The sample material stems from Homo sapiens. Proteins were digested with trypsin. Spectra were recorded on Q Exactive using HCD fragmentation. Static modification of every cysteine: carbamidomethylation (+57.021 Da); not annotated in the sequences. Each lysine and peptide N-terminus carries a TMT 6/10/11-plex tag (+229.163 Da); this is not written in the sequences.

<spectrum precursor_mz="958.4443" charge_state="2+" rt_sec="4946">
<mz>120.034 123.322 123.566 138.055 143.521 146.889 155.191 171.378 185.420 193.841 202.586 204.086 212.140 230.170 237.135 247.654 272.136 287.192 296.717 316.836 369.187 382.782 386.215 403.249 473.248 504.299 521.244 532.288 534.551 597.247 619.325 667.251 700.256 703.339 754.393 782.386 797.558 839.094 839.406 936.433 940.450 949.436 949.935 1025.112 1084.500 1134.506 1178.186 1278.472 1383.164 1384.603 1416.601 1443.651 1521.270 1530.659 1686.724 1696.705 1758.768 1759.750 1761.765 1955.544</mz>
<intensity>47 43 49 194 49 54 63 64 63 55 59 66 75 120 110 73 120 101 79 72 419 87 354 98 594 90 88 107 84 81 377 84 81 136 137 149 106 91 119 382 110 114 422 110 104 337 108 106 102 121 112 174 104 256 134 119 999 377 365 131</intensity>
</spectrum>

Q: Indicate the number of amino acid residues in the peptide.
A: The peptide has 17 residues.

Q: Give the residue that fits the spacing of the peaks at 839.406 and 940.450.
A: Observed difference: 101.044. Matching residue: threonine (T). Residue mass: 101.048.

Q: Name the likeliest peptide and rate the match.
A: GGSTSYGTGSETESPRN
Match confidence: 99%

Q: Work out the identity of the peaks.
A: whole tag = 230.170; y2-17 = 272.136; b1 = 287.192; y3-17 = 369.187; y3 = 386.215; a3 = 403.249; y4 = 473.248; a4 = 504.299; b4 = 532.288; b5 = 619.325; y6 = 703.339; a6 = 754.393; b6 = 782.386; b7 = 839.406; b8 = 940.450; parent-18^2+ = 949.436; parent-17^2+ = 949.935; b10 = 1084.500; y11 = 1134.506; y13 = 1384.603; b13 = 1443.651; b14 = 1530.659

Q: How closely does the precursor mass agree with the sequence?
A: The calculated m/z equals 958.4452; accordingly, the error equals -0.9 ppm.